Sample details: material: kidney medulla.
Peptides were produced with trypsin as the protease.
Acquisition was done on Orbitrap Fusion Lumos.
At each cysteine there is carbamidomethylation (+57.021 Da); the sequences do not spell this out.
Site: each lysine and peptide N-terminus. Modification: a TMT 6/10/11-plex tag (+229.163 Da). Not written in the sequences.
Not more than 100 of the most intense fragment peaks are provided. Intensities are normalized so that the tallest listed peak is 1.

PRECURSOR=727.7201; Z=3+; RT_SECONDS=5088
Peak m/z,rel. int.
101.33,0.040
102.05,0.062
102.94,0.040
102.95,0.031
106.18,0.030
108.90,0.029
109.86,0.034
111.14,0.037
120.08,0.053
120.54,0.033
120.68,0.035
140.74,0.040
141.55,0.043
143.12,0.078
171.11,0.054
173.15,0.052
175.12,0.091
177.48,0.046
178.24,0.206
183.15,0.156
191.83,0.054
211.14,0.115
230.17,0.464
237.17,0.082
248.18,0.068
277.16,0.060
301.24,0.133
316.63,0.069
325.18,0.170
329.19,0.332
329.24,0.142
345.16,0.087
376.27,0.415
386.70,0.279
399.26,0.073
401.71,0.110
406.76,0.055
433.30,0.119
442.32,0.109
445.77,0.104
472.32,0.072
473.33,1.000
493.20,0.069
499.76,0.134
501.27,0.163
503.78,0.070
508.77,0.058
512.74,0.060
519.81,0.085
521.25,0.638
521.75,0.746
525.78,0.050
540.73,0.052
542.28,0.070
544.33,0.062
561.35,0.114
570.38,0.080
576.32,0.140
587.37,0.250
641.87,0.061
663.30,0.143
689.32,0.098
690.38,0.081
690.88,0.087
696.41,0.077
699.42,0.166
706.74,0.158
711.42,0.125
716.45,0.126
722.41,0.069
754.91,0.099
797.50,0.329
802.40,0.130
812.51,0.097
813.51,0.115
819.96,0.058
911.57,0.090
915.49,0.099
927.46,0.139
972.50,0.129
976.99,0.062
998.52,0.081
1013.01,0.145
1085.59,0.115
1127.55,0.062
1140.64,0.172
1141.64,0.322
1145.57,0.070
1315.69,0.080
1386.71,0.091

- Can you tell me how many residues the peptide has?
  Number of residues: 18.

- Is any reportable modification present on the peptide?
  None to report.

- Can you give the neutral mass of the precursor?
  2180.138 Da = 3 × (m/z − 1.00728).

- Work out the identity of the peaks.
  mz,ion
175.12,y(1) +R
501.27,y(5)
329.19,y(6)++ +R
386.70,y(7)++ +D
521.25,y(10)++ +GPD
329.24,b(1) +V
442.32,b(2) +L
570.38,b(3) +Q
699.42,b(4) +E
812.51,b(5) +L
911.57,b(6) +V
1140.64,b(8) +ND
512.74,y(10)-NH3++
301.24,a(1)
102.05,immonium E
230.17,tag ion
521.75,y(10)++ M+1

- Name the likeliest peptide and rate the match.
  - VLQELVNDGPDDRPAGTR: 99%

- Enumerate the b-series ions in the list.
  b1, b2, b3, b4, b5, b6 and b8.

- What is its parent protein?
  PDZ and LIM domain protein 3 (PDLIM3, A0ABI7X2V7), residues 255 to 272.

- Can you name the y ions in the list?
  y1, y5, y6, y7 and y10.

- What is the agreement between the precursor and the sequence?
  Using the theoretical m/z of 727.7202, one obtains an error of -0.2 ppm.